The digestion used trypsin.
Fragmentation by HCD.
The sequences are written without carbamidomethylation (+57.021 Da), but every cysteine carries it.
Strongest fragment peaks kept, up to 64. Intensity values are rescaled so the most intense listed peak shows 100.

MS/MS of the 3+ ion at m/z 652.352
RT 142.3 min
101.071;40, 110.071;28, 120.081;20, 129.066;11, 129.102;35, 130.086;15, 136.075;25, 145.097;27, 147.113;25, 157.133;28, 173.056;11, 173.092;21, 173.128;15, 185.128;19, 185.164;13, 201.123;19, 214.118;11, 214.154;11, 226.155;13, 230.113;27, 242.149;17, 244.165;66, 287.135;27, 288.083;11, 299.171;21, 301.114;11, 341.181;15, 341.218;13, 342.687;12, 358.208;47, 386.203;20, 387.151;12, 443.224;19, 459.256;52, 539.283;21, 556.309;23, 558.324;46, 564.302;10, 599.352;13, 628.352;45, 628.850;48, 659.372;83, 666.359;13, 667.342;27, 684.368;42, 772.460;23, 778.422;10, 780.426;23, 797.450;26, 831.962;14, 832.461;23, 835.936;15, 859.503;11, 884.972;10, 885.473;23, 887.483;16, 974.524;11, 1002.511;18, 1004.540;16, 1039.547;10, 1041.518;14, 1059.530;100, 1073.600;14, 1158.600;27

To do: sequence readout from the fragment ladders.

Given a precursor m/z of 652.352 and a charge of 3+, the neutral mass equals 1954.034 Da.

The y ions, taken from the C-terminus, build up from water plus a proton (19.018):
y1 147.113: +128.095 = K
y2 244.165: +97.052 = P
y3 358.208: +114.043 = N
y4 459.256: +101.048 = T
y5 558.324: +99.068 = V
y6 659.372: +101.048 = T
y7 772.460: +113.088 = L/I
y8 887.483: +115.023 = D
y9 1002.511: +115.028 = D
y10 1059.530: +57.019 = G
y11 1158.600: +99.070 = V
Delta mass, final y ion to intact peptide (MH+): 796.44 = a gap that this step does not resolve

Starting from a proton (1.007), the b series reads from the N-terminus:
b2 173.092: +172.085 = a gap that fits A + T (order open)
b3 287.135: +114.043 = N
b4 386.203: +99.068 = V
b5 443.224: +57.021 = G
b6 556.309: +113.085 = L/I
b7 684.368: +128.059 = Q
b8 797.450: +113.082 = L/I

What the steps support is (172.085 Da)NVGLQLVGDDLTVTNPK; they leave the rest open. L is written for L/I.

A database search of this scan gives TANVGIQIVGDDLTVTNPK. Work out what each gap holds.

TA accounts for the 172.085 gap (calc. 172.085).
The peptide's calculated mass is 1954.037 Da.

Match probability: 99%
Fragment assignments: 1059.530 is y10; 659.372 is y6; 244.165 is y2; 459.256 is y4; 358.208 is y3; 558.324 is y5; 684.368 is b7; 101.071 is Imm-Q; 129.102 is y1-H2O; 145.097 is a2; 287.135 is b3; 667.342 is b7-NH3; 1158.600 is y11; 797.450 is b8; 147.113 is y1; 772.460 is y7; 780.426 is b8-NH3; 556.309 is b6; 299.171 is int GIQ; 539.283 is b6-NH3; 173.092 is b2; 386.203 is b4; 443.224 is b5; 201.123 is int TV; 1002.511 is y9; 242.149 is int IQ; 887.483 is y8; 130.086 is y1-NH3; 341.181 is y3-NH3; 173.128 is int TV-CO; 1041.518 is y10-H2O; 226.155 is y2-H2O; 341.218 is int QIV; 666.359 is b7-H2O; 387.151 is int VGDD; 288.083 is int GDD; 214.154 is int IQ-CO; 214.118 is int NV; 173.056 is int GD